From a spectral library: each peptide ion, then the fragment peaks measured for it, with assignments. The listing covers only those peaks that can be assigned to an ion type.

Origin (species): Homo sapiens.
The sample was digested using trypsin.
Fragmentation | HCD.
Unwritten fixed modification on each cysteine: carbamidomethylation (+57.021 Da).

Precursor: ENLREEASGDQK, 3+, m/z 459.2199
(102.055, 76) "a1"
(129.102, 28) "y1-H2O"
(145.061, 9) "int SG"
(147.113, 22) "y1"
(159.076, 8) "int AS"
(226.082, 16) "b2-H2O"
(257.161, 25) "y2-H2O"
(258.144, 45) "y2-NH3"
(267.628, 8) "y5(2+)"
(275.170, 41) "y2"
(286.151, 9) "int RE"
(390.200, 7) "y3"
(447.219, 41) "y4"
(495.269, 38) "b4-H2O"
(501.236, 18) "y9-H2O(2+)"
(510.244, 22) "y9(2+)"
(534.251, 100) "y5"
(566.784, 39) "y10(2+)"
(605.291, 43) "y6"
(624.308, 71) "b5-H2O"
(734.334, 8) "y7"
(753.353, 64) "b6-H2O"
(771.366, 7) "b6"
(824.388, 20) "b7-H2O"
Estimated probability: 99%

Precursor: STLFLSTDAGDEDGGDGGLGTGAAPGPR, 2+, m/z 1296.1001
(284.160, 12) "b3-H2O"
(302.170, 8) "b3"
(426.245, 100) "y4"
(449.239, 34) "b4"
(497.285, 29) "y5"
(562.323, 28) "b5"
(625.340, 16) "y7"
(631.341, 8) "b6-H2O"
(783.409, 37) "y9"
(1010.542, 15) "y12"
(1598.697, 8) "y18"
(1655.718, 40) "y19"
(1726.759, 29) "y20"
(1942.834, 24) "y22"
(2029.866, 42) "y23"
Estimated probability: 99%

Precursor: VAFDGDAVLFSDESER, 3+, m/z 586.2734
(120.081, 76) "immonium F"
(143.118, 13) "a2"
(171.113, 13) "b2"
(175.120, 14) "y1"
(207.113, 7) "int FS-CO"
(233.166, 12) "int LF-CO"
(235.108, 6) "int FS"
(244.094, 3) "int GDA"
(261.162, 3) "int LF"
(288.084, 5) "int DGD"
(343.162, 10) "int GDAV"
(359.121, 7) "int DGDA"
(391.196, 15) "y3"
(502.226, 5) "y4-H2O"
(520.239, 30) "y4"
(605.261, 15) "b6"
(635.265, 37) "y5"
(648.299, 5) "a7"
(658.291, 7) "b7-H2O"
(676.296, 24) "b7"
(704.288, 6) "y6-H2O"
(722.298, 100) "y6"
(747.372, 4) "a8"
(775.368, 19) "b8"
(851.350, 9) "y7-H2O"
(869.366, 94) "y7"
(888.448, 7) "b9"
(964.442, 6) "y8-H2O"
(982.451, 36) "y8"
Estimated probability: 99%